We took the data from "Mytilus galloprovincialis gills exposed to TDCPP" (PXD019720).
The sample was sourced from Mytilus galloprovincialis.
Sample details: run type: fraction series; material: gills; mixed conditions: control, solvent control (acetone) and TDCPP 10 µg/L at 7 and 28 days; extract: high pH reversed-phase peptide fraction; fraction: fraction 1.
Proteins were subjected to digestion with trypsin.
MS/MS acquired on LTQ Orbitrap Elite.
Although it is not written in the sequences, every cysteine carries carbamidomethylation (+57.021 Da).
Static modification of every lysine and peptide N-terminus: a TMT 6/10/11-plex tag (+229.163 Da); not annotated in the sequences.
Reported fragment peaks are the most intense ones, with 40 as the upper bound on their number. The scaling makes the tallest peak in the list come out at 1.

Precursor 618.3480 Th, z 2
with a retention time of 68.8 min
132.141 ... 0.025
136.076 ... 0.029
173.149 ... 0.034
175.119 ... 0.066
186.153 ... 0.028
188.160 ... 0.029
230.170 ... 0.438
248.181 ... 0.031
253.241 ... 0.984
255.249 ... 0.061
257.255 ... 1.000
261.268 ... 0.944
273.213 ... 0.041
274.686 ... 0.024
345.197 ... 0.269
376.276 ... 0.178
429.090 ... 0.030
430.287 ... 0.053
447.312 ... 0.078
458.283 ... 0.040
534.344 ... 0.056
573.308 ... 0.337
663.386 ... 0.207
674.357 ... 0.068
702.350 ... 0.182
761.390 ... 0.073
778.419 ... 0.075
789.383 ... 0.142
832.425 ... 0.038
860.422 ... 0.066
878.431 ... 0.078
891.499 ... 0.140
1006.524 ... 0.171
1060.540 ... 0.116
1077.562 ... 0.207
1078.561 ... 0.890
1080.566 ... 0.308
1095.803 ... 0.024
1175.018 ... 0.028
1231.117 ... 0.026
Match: DLDESAK - confident
Formula: C47[13C]8H92N10[15N]2O19; Monoisotopic mass: 1234.6811 Da; Error: +0.3 ppm; Bond coverage: 6 of 6; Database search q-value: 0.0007; Species: Mytilus galloprovincialis; Order taken from the database: none
Fragment ions: [(230.170, "whole tag"), (345.197, "b1"), (376.276, "y1"), (430.287, "a2"), (447.312, "y2"), (458.283, "b2"), (534.344, "y3"), (573.308, "b3"), (663.386, "y4"), (674.357, "a4"), (702.350, "b4"), (761.390, "y5-NH3"), (778.419, "y5"), (789.383, "b5"), (832.425, "a6"), (860.422, "b6"), (891.499, "y6")]